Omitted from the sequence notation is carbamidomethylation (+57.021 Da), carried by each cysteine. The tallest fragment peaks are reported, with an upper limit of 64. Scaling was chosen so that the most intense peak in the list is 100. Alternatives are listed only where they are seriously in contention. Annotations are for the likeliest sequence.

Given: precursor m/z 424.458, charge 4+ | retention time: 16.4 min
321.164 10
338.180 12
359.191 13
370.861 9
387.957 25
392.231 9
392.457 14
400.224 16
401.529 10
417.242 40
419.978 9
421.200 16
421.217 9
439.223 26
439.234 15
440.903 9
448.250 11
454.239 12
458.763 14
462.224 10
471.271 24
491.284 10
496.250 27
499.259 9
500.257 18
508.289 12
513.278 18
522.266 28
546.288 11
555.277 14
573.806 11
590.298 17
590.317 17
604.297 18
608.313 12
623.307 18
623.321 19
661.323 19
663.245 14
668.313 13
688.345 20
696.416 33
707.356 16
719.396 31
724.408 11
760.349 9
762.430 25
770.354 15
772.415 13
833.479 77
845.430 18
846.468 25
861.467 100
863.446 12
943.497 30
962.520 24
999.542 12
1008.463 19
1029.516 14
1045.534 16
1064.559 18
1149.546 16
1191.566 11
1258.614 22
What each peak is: 338.180 = y2; 439.234 = y3; 471.271 = b4; 724.408 = b7; 861.467 = b8; 555.277 = b10++; 421.217 = y3-H2O; 522.266 = y4-CH4SO; 668.313 = y11-NH3++; 454.239 = b4-NH3; 608.313 = b6-NH3; 496.250 = b9-NH3++; 696.416 = a7
Best hit: ADRKPGVHM[Oxidation]TM[Oxidation]TYR
Certainty: 90%
Alternatives: none close
PTMs: oxidation on M9 and oxidation on M11
Molecular formula: C70H115N23O22S2
Theoretical neutral mass: 1693.8028 Da
Backbone bonds with an ion: 6 of 13
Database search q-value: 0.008
Order not fixed by the main ion series: A1-K4, P5-V7, M9-T10, Y13-R14

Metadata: The sample analysed here came from Chryseobacterium nematophagum. Recorded for this sample: material: culture supernatant (secreted proteins); time: overnight culture; extract: TCA precipitation. Proteolysis: trypsin. MS/MS acquired on timsTOF HT.